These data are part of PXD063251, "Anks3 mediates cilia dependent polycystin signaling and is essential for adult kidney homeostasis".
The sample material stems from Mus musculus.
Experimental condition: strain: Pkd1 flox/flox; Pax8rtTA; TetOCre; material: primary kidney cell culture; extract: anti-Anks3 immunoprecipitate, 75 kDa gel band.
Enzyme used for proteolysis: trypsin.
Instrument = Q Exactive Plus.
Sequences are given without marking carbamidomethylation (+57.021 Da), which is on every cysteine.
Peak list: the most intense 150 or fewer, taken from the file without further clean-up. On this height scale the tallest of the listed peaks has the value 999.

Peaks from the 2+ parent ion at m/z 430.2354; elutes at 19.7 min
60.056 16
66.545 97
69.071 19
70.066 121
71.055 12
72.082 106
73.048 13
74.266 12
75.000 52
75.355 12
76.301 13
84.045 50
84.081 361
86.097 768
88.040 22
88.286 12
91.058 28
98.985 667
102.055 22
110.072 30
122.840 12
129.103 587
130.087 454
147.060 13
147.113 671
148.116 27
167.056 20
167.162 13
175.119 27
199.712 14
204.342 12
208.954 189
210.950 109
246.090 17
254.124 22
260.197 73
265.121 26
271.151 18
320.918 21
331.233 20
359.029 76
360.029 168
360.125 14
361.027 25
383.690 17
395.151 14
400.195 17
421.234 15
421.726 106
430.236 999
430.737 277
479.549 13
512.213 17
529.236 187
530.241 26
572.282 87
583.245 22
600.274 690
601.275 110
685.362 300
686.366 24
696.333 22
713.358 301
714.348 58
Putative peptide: NREEAIK
ID confidence: 0.99
Other possibilities: none
Modifications: none
Calculated monoisotopic mass: 858.4559 Da
Error: +0.4 ppm
Intensity explained: 75%
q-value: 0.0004
Organism: Mus musculus
Fragment matches: 84.045 imm(E-H2O), 84.081 imm(K-NH3), 86.097 imm(L/I), 102.055 imm(E), 129.103 y1-H2O+, 130.087 y1-NH3+, 147.113 y1+, 148.116 y1+ M+1, 254.124 b2-NH3+, 260.197 y2+, 265.121 b4++, 271.151 b2+, 331.233 y3+, 400.195 b3+, 421.234 parent-H2O++, 421.726 parent-NH3++, 430.236 parent++, 430.737 parent++ M+1, 512.213 b4-NH3+, 529.236 b4+, 530.241 b4+ M+1, 572.282 a5+, 583.245 b5-NH3+, 600.274 b5+, 601.275 b5+ M+1, 685.362 a6+, 686.366 a6+ M+1, 696.333 b6-NH3+, 713.358 b6+